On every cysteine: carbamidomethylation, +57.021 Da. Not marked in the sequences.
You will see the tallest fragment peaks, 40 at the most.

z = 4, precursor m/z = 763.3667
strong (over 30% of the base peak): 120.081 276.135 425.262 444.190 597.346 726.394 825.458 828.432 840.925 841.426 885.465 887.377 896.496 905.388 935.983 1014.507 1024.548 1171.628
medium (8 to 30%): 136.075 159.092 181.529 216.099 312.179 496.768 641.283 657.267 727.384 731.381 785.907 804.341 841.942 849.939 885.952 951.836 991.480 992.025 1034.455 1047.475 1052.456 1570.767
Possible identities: {"CPSGPGTFTFQTAQGNDIFQAVETAIHR": "95%"}
PTMs: only the fixed ones
Monoisotopic mass: 3049.4352 Da
Precursor error: +0.8 ppm
Intensity explained: 68%
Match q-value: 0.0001
From protein: Docking protein 1 (DOK1, Q99704)
Residues: 224-251
Species: Homo sapiens
Observed mass: 3049.438 Da
Residues the ladder does not order: C1-T7, G15-I18, T24-A25, H27-R28
Peak labels: 120.081: immonium F; 276.135: int(FQ); 312.179: y2+; 425.262: y3+; 597.346: y5+; 657.267: b7+; 726.394: y6+; 785.907: y14++; 804.341: b8+; 825.458: y7+; 840.925: y15-H2O++; 841.426: y15-NH3++; 849.939: y15++; 885.465: y16++; 887.377: b9-H2O+; 896.496: y8+; 905.388: b9+; 935.983: y17++; 991.480: y18-NH3++; 1024.548: y9+; 1034.455: b10-H2O+; 1052.456: b10+; 1171.628: y10+

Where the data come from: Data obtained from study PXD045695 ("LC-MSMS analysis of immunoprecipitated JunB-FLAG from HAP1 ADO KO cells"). The sample comes from Homo sapiens. Sample details: strain: HAP1; material: cells; genotype: ADO knockout, transfected with JUNB-FLAG plasmid; health: chronic myelogenous leukemia derived cell line; treatment: non-targeting control siRNA; dose: 25 nM siRNA; medium: IMDM; extract: JUNB-FLAG immunoprecipitation (Flag-Trap), Arg-C digest. The fragmentation method was HCD, and the measurements were made on Orbitrap Eclipse.